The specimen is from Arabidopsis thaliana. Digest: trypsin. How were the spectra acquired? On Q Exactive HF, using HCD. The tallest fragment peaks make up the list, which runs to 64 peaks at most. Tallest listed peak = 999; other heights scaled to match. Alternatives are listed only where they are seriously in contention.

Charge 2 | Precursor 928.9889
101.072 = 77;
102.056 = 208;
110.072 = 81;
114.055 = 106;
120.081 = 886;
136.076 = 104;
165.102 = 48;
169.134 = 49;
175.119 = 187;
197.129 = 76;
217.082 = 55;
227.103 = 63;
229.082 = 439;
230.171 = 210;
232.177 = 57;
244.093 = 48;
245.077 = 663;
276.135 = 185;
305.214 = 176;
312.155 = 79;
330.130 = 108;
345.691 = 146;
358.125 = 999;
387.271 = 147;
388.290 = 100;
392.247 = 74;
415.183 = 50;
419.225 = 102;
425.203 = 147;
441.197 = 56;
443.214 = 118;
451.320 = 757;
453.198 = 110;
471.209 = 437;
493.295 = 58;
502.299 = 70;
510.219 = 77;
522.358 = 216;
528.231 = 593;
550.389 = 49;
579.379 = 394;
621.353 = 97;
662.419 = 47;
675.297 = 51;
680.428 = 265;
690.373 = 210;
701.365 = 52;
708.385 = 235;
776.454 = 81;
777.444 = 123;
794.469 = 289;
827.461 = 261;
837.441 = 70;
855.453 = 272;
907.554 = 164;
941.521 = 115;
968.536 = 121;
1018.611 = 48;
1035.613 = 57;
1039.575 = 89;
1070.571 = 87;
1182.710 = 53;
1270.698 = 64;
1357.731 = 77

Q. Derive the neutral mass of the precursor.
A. Taking the proton mass 1.00728 off the m/z and then multiplying by 2 gives 1855.963 Da.

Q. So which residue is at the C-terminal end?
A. Lysine, K.

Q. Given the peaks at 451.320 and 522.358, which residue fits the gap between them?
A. Spacing 71.038 -> alanine (A), residue mass 71.037.

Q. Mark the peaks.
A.
mz,ion
101.072,immonium Q
102.056,immonium E
114.055,b1
120.081,immonium F
217.082,DE-CO internal
229.082,b2
245.077,DE internal
276.135,FQ internal
305.214,cleaved tag
330.130,a3
358.125,b3
415.183,DEIG internal
443.214,a4
451.320,y1
453.198,b4-H2O
471.209,b4
510.219,b5-H2O
522.358,y2
528.231,b5
579.379,y3
662.419,y4-H2O
675.297,b6
680.428,y4
776.454,y5-H2O
777.444,y5-NH3
794.469,y5
907.554,y6
1035.613,y7

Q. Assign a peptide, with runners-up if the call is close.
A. (+42.01)-ADEIGFFQLNTGAK(+304.21)
Est. probability: 99%